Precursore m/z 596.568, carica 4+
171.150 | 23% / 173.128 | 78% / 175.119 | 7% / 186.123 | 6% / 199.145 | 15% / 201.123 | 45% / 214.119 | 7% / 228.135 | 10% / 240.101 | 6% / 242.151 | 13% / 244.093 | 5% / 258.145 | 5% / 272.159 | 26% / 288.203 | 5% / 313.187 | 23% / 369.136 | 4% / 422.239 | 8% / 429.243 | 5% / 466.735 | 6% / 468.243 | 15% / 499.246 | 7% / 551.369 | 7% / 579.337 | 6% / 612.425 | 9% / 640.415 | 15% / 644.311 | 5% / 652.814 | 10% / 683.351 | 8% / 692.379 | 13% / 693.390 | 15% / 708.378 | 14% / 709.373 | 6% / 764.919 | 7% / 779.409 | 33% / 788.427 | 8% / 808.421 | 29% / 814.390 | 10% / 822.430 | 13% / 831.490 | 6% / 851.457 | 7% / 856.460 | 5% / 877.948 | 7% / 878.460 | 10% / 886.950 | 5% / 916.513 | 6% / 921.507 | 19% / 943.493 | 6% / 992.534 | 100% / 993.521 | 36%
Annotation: 175.12 (y1); 288.20 (y2); 788.43 (y6); 916.51 (y7); 579.34 (y9++); 708.38 (y11++); 764.92 (y12++); 822.43 (y13++); 242.15 (b2); 499.25 (b4); 877.95 (y14-NH3++)
Rank 1: LQEQLQDLEELQKENKELR
ID confidence: 90%
PTMs: none
Elemental formula: C101H171N29O37
Calculated monoisotopic mass: 2382.2391 Da
Protein: Nuclear mitotic apparatus protein 1 (Numa1, E9Q7G0)
Position in protein: 1613-1631
Organism: Mus musculus
Residues whose order the peaks leave open: L1-Q2, E3-Q4, L5-Q6, L11-Q12, E14-E17

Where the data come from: The sample material stems from Mus musculus. The peptides come from proteins digested with trypsin. Precursors were fragmented using HCD; instrument: Orbitrap Exploris 480.